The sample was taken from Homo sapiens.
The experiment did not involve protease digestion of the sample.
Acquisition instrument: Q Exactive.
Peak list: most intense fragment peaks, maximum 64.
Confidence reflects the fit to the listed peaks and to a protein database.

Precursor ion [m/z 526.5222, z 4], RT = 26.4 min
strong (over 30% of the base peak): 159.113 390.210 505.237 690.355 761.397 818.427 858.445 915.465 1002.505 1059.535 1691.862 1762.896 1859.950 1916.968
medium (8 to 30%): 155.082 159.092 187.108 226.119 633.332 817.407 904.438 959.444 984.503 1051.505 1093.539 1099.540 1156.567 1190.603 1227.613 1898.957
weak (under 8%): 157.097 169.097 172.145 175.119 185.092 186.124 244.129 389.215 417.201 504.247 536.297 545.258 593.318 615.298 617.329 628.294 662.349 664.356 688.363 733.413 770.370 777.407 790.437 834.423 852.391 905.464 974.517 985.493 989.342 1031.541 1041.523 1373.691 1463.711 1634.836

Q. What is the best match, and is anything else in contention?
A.
#1 SVGPAGPRGPAGPSGPAGKDGRTG (0.99)

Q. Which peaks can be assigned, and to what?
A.
ion	m/z
y4	390.210
y5	505.237
y6	633.332
y7	690.355
y8	761.397
y9	858.445
y10	915.465
y11	1002.505
y13	1156.567
y14	1227.613
y18	1634.836
y19	1691.862
y20	1762.896
y21	1859.950
y22	1916.968
b2	187.108
b3	244.129
y22-H2O	1898.957
b2-H2O	169.097
b3-H2O	226.119
a2	159.113
GP internal	155.082
VG internal	157.097
PS internal	185.092
GK internal	186.124
PAGPRG internal	536.297

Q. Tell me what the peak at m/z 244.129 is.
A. Ion: b3. m/z: 244.129. Corresponds to the first 3 residues (SVG), charge 1+.

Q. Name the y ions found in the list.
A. y4, y5, y6, y7, y8, y9, y10, y11, y13, y14, y18, y19, y20, y21 and y22.

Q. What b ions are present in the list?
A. b2 and b3.